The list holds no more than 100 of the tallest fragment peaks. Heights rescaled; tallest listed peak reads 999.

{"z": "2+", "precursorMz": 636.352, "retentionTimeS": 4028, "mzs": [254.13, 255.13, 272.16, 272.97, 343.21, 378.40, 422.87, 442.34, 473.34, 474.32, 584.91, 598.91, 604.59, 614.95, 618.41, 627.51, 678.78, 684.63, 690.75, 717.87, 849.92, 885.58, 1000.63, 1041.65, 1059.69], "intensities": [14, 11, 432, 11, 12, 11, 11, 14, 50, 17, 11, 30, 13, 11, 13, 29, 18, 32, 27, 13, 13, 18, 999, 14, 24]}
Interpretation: [TMT6plex]-IVWQEDPR
Confidence: 0.95
PTMs: a TMT 6/10/11-plex tag on the N-terminus | Chemical formula: C55[13C]4H91N14[15N]O16 | Monoisotopic mass: 1270.6873 Da | Bonds covered: 1 of 7 | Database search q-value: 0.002 | Source protein: Nucleolar protein 8 (NOL8, Q76FK4) | Position in protein: 1071-1078 | Organism: Homo sapiens | Observed mass: 1270.689 Da | Residues whose order the peaks leave open: I1-D6, P7-R8
Matched peaks: b6 (1000.63); y2 (272.16)

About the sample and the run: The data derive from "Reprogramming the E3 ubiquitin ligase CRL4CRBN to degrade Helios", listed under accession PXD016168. The sample was sourced from Homo sapiens. Conditions of this sample: run type: fraction series; strain: Jurkat; material: cells; health: T-cell acute lymphoblastic leukemia cell line; time: 4 hours; tmt channels: vehicle (DMSO) x3, ALV1 1 µM, ALV2 1 µM; fraction: 8. Digestion was done with trypsin. The fragmentation method was CID, and the measurements were made on Orbitrap Fusion Lumos. Expect fragment mass errors of up to 0.5 m/z.